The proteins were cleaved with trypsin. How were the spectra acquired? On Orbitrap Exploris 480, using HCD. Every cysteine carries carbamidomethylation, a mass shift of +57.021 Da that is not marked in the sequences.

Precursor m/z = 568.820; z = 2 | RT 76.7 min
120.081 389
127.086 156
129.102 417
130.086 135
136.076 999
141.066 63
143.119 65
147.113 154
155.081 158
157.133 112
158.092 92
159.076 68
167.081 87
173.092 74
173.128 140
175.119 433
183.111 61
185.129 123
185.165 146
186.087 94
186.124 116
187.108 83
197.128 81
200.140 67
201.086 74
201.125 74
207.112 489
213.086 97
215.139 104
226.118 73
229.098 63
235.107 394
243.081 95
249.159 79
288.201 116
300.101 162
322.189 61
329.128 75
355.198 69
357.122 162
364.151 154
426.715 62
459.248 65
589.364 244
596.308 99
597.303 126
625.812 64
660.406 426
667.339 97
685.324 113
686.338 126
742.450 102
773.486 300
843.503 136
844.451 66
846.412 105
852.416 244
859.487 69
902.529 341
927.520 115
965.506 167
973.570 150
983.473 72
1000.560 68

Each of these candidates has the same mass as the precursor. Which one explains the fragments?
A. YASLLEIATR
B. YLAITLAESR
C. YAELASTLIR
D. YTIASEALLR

Option: C; peptide: YAELASTLIR. b and y ions with a match: 4 for A, 2 for B, 9 for C and 3 for D.

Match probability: 99%
Matched peaks:
ion	m/z
y1	175.119
y2	288.201
y5	589.364
y6	660.406
y7	773.486
y8	902.529
y9	973.570
b2	235.107
b3	364.151
y1-NH3	158.092
y6-NH3^2	322.189
a2	207.112
internal AS-H2O	141.066
internal LA-CO	157.133
internal AS	159.076
internal AE-CO	173.092
internal LA	185.129
internal TL-H2O	197.128
internal AE	201.086
internal TL	215.139
imm. Y	136.076